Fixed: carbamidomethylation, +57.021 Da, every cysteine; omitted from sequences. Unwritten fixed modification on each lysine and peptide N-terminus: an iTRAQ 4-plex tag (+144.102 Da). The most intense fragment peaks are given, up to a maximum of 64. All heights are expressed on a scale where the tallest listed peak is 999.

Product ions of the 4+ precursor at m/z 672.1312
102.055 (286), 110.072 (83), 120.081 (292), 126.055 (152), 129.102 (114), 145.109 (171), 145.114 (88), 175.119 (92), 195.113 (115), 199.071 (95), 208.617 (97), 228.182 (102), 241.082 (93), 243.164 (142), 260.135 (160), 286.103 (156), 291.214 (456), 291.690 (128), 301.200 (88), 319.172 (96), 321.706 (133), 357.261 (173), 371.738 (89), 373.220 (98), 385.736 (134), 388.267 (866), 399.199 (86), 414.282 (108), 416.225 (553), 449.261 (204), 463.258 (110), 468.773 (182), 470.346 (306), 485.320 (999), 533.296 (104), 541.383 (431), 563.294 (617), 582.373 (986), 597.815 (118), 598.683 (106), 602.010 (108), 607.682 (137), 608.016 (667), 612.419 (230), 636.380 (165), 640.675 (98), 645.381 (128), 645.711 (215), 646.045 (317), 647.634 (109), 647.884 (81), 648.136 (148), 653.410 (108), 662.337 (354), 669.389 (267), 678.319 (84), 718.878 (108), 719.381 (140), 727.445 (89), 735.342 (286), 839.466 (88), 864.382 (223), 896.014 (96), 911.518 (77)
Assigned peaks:
| m/z | ion |
|---|---|
| 485.320 | y3 |
| 582.373 | y4 |
| 388.267 | y2 |
| 291.214 | y1 |
| 662.337 | b10-H3PO4++ |
| 102.055 | imm(E) |
| 468.773 | b7-H3PO4++ |
| 145.109 | intact tag |
| 636.380 | y5-NH3 |
| 260.135 | b1 |
| 648.136 | parent-H3PO4++++ M+2 |
| 243.164 | y3++ |
| 719.381 | b11-H3PO4++ M+1 |
| 385.736 | b5++ |
| 321.706 | b4++ |
| 291.690 | y4++ |
| 597.815 | b9-H3PO4++ |
| 195.113 | PP internal |
| 647.634 | parent-H3PO4++++ |
| 718.878 | b11-H3PO4++ |
| 653.410 | y5 |
| 533.296 | b8-H3PO4++ |
| 640.675 | b13+++ |
| 373.220 | b2 |
| 647.884 | parent-H3PO4++++ M+1 |
| 911.518 | b13-H3PO4++ |
Peptide matches:
  DIIRQPS(+79.97)EEEIIKLAPPPK: firm
Molecular formula: C110[13C]9H202N28[15N]3O36P
Calculated monoisotopic mass: 2684.4879 Da
Precursor mass error: +2.9 ppm
Explained intensity: 47%
Bond coverage: 10 of 18
Observed mass: 2684.496 Da

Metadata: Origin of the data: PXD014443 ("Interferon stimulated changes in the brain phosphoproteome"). This one is from Mus musculus. Recorded for this sample: material: primary astrocytes; extract: singly phosphorylated peptides; fraction: 2. The protease here was trypsin. Instrument | Q Exactive.